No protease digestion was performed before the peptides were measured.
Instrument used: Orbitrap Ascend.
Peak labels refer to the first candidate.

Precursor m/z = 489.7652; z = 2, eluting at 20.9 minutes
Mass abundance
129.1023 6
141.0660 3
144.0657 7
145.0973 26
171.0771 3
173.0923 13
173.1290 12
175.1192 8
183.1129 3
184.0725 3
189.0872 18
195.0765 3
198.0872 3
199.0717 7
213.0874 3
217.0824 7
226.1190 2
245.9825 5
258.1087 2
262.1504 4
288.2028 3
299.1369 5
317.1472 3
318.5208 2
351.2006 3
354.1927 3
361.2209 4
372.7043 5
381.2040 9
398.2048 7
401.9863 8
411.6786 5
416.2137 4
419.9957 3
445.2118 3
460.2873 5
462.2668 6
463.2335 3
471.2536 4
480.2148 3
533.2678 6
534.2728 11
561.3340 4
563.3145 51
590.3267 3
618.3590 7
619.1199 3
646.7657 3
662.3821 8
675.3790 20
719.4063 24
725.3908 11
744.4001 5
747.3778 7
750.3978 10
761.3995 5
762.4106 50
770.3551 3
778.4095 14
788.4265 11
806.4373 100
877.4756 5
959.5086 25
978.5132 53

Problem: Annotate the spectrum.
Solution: a(2) at 145.0973; internal-TS-H2O at 171.0771; b(2) at 173.0923; y(1) at 175.1192; internal-TS at 189.0872; y(2) at 262.1504; b(4)-H2O at 299.1369; b(4) at 317.1472; y(7)-H2O 2+ at 351.2006; b(5)-H2O at 398.2048; b(5) at 416.2137; y(4) at 462.2668; y(5) at 563.3145; y(6) at 662.3821; y(7) at 719.4063; y(8)-H2O at 788.4265; y(8) at 806.4373; y(9) at 877.4756

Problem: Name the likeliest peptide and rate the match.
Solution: TASGVTVTSR 99%

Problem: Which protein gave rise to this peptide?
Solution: Neuron navigator 2 (NAV2, Q8IVL1), residues 1159 to 1168.

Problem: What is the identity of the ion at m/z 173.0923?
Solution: At m/z 173.0923 the ion is b(2), which denotes the first 2 residues (TA), charge 1+.

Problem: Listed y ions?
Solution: y1, y2, y4, y5, y6, y7, y8 and y9.

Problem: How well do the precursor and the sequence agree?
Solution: With a calculated m/z of 489.7644, the error comes to +1.7 ppm.